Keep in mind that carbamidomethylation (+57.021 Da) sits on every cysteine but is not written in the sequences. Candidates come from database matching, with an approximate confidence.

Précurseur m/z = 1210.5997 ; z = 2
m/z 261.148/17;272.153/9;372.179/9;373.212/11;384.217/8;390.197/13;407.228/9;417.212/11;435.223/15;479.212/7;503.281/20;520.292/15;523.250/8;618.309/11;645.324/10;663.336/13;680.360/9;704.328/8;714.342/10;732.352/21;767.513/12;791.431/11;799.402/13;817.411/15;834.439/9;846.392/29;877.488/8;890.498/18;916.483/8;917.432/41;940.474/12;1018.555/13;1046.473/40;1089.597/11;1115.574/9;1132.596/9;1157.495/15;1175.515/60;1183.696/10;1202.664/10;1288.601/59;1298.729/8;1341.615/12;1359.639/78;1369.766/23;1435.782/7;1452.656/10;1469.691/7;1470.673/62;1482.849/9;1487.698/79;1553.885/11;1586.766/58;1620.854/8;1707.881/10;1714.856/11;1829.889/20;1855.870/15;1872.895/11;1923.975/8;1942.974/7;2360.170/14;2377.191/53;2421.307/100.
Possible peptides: {"LASYLDK[Carbamyl]VQALEEANNDLENK": "probable"}
Bonds covered: 15 of 20; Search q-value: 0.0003; Precursor neutral mass: 2419.185 Da
Annotated peaks:
  390.20 y3
  503.28 y4
  618.31 y5
  732.35 y6
  846.39 y7
  917.43 y8
  1046.47 y9
  1175.52 y10
  1288.60 y11
  1359.64 y12
  1487.70 y13
  1586.77 y14
  1872.90 y16
  435.22 b4
  663.34 b6
  834.44 b7
  1132.60 b10
  714.34 y6-H2O
  1341.62 y12-H2O
  1469.69 y13-H2O
  1470.67 y13-NH3
  1855.87 y16-NH3
  417.21 b4-H2O
  645.32 b6-H2O
  817.41 b7-NH3
  916.48 b8-NH3
  1115.57 b10-NH3
  407.23 a4
  372.18 int(LEE)
  479.21 int(SYLD)

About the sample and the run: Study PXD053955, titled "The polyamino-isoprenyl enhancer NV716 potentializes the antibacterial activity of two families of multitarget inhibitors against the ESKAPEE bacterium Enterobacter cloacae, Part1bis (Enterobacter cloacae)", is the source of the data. Taxonomy: Enterobacter cloacae. Sample details: strain: ATCC 23355; material: cell lysate; extract: streptavidin enrichment of click-labelled proteins. Cleaved with trypsin. Analysis was carried out on Q Exactive Plus. Note that fragments of known charge are reported as if singly charged.